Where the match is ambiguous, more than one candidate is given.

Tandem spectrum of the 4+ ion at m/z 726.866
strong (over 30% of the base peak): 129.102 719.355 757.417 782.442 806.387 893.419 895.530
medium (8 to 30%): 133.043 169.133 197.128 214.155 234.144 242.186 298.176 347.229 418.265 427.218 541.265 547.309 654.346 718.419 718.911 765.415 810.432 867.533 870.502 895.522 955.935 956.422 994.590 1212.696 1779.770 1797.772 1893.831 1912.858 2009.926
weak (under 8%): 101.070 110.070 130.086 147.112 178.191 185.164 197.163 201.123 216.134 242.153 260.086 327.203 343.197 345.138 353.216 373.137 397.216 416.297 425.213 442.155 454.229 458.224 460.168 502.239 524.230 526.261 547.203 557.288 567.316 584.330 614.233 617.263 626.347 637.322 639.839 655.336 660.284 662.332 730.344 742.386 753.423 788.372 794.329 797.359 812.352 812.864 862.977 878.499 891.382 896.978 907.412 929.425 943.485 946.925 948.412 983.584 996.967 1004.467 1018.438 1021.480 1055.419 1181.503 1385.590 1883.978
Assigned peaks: 147.112 -> y1 +K, 234.144 -> y2 +S, 347.229 -> y3 +L, 418.265 -> y4 +A, 547.309 -> y5 +E, 662.332 -> y6 +D, 719.355 -> y7 +G, 806.387 -> y8 +S, 893.419 -> y9 +S, 1021.480 -> y10 +Q, 1181.503 -> y11 +C[+57.0215], 1385.590 -> y13 +GF, 812.352 -> y15²⁺ +HT, 1797.772 -> y17 +SS, 955.935 -> y18²⁺ +L, 2009.926 -> y19 +V, 242.186 -> b2 +IK, 782.442 -> b7, 895.522 -> b8 +L, 994.590 -> b9 +V, 1883.978 -> b17, 129.102 -> y1-H2O, 130.086 -> y1-NH3, 216.134 -> y2-H2O, 201.123 -> y4-NH3²⁺, 788.372 -> y8-H2O, 1004.467 -> y10-NH3, 502.239 -> y10-H2O²⁺, 1779.770 -> y17-H2O, 1893.831 -> y18-NH3, 946.925 -> y18-H2O²⁺, 765.415 -> b7-NH3, 878.499 -> b8-NH3, 867.533 -> a8, 169.133 -> internal PV-CO, 197.128 -> internal PV, 260.086 -> internal SGD, 298.176 -> internal PVT, 327.203 -> internal NLV, 345.138 -> internal TEN, 373.137 -> internal GDEA, 425.213 -> internal LSSH, 427.218 -> internal PVTE, 458.224 -> internal TENL, 654.346 -> internal PVTENL, 101.070 -> Imm-Q, 110.070 -> Imm-H, 133.043 -> Imm-C(cam)
Matches:
1. IKPVTENLVLSSHTGFC[+57.0215]QSSGDEALSK - very strong, 99%
PTMs: carbamidomethylation on C17
Chemical formula: C124H202N34O44S
Explained intensity: 65%
Backbone bonds with an ion: 18 of 26
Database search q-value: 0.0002
Measured neutral mass: 2903.435 Da
Residues the ladder does not order: I1-K2, P3-N7, H13-T14, G15-F16
Further peaks fit a co-eluting peptide: QITQLLPEDLRK [z=2] - 343.197 -> b3, 416.297 -> y3, 757.417 -> y6, 870.502 -> y7, 983.584 -> y8, 1212.696 -> y10

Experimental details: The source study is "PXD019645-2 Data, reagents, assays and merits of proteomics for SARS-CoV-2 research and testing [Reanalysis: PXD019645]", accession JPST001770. The enzyme used for digestion was trypsin. The spectra were recorded on Orbitrap Fusion Lumos.